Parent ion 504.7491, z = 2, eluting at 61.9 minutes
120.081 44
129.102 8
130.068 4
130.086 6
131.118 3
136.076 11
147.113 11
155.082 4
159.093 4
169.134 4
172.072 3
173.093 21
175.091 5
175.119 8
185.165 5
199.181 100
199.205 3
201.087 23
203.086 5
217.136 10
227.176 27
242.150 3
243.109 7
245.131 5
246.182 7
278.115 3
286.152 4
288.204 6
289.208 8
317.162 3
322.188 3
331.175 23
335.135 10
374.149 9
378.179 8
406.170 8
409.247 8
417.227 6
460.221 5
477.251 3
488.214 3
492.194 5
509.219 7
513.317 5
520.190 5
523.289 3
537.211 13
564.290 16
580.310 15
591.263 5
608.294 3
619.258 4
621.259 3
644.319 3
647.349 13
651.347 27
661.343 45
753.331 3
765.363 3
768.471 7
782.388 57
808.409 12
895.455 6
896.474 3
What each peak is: 120.081: Imm-F; 173.093: a2; 175.119: y1; 201.087: b2; 286.152: y2-NH3; 331.175: y5 2+; 460.221: y7-H2O 2+; 564.290: y4; 644.319: y5-NH3; 661.343: y5; 808.409: y6
Peptide candidates:
#1 AEFPFNQR	99%
Modified residues: none; Precursor error: +1.2 ppm; Share of listed intensity explained: 29%; Backbone bonds with an ion: 4 of 7; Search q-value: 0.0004; Protein's organism: Bombyx mori; Order not shown by the fragments: A1-E2, F5-Q7
Likely co-fragmented peptide: LIMAGNYVK [z=2] - 147.113: y1; 227.176: b2; 246.182: y2; 409.247: y3; 523.289: y4; 580.310: y5; 651.347: y6; 782.388: y7

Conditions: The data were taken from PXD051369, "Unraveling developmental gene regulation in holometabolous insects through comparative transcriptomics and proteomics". Origin (species): Bombyx mori. The sample: material: whole animal; time: pupa, day 3 post-pupation; stage: pupa. Protease used: trypsin. The mass spectrometer used was Orbitrap Exploris 480, with HCD as the fragmentation method.